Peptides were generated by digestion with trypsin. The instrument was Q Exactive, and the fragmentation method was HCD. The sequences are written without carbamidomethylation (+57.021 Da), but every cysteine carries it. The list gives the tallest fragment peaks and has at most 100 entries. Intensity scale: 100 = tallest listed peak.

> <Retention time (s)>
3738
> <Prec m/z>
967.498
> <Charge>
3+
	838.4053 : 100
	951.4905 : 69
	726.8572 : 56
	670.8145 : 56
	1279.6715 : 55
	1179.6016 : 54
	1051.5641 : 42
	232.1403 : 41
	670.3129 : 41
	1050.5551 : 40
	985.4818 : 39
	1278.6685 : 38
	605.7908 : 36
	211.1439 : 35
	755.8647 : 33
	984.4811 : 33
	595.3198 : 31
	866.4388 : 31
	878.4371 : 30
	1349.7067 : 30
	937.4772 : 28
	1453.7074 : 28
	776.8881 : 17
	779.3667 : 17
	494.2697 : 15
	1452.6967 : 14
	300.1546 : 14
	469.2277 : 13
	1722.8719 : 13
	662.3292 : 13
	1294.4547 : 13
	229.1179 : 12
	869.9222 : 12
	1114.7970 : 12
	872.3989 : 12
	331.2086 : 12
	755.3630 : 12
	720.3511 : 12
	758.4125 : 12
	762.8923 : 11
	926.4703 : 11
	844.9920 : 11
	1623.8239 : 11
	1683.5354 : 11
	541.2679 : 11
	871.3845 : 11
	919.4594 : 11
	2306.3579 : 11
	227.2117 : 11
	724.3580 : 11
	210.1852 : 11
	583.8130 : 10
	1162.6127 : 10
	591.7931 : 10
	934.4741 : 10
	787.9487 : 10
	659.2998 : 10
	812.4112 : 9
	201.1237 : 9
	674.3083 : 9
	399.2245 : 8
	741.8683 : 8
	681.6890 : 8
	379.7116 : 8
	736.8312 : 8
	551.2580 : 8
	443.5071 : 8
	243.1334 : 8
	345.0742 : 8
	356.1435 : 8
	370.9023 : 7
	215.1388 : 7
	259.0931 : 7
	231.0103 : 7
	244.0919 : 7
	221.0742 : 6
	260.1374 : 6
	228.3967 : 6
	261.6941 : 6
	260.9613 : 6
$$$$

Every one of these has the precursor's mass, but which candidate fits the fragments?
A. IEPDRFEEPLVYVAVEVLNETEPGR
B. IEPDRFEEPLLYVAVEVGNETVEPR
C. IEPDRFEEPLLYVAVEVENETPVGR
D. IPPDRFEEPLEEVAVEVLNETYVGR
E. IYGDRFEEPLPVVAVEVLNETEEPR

D, i.e. IPPDRFEEPLEEVAVEVLNETYVGR.

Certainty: 99%
Assignments:
232.1403 → y2
331.2086 → y3
494.2697 → y4
595.3198 → y5
724.3580 → y6
838.4053 → y7
951.4905 → y8
1050.5551 → y9
1179.6016 → y10
1278.6685 → y11
1349.7067 → y12
211.1439 → b2
984.4811 → b8
541.2679 → b9(2+)
662.3292 → b11(2+)
1452.6967 → b12
726.8572 → b12(2+)
300.1546 → int. EVA
356.1435 → int. EEP
399.2245 → int. EVAV
469.2277 → int. EEPL
985.4818 → b8 M+1
1051.5641 → y9 M+1
1279.6715 → y11 M+1